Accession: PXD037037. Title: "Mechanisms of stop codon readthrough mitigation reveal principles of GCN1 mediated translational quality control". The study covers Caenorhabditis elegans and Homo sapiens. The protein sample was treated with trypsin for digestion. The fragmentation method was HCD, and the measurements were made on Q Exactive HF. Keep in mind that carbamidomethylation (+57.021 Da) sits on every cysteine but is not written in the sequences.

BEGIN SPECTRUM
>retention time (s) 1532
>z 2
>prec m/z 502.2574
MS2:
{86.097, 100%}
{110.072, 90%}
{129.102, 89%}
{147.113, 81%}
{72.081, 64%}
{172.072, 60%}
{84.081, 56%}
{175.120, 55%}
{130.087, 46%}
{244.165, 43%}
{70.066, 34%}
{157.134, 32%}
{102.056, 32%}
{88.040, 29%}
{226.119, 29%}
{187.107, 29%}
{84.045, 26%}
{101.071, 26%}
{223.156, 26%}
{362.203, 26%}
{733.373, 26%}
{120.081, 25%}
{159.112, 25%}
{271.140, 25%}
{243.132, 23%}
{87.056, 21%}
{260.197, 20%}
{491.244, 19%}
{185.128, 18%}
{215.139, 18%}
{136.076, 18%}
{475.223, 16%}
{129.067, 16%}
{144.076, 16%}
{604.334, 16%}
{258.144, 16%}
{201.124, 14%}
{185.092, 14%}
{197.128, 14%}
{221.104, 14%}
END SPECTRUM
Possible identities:
1. NGVEIESQK	99%
Modified residues: none
Monoisotopic mass: 1002.4982 Da
Share of listed intensity explained: 55%
Backbone bonds with an ion: 6 of 8
Protein: Neuroglian (sax-7, Q53U87)
Protein positions: 383-391
Order not shown by the fragments: N1-G2, S7-Q8
Assignments:
| m/z | ion |
|---|---|
| 72.081 | immonium V |
| 84.045 | immonium E-18 |
| 84.081 | immonium K-17 |
| 86.097 | immonium L/I |
| 87.056 | a1 |
| 101.071 | immonium Q |
| 102.056 | immonium E |
| 129.102 | y1-18 |
| 130.087 | y1-17 |
| 144.076 | a2 |
| 147.113 | y1 |
| 172.072 | b2 |
| 258.144 | y2-17 |
| 271.140 | b3 |
| 362.203 | y3 |
| 491.244 | y4 |
| 604.334 | y5 |
| 733.373 | y6 |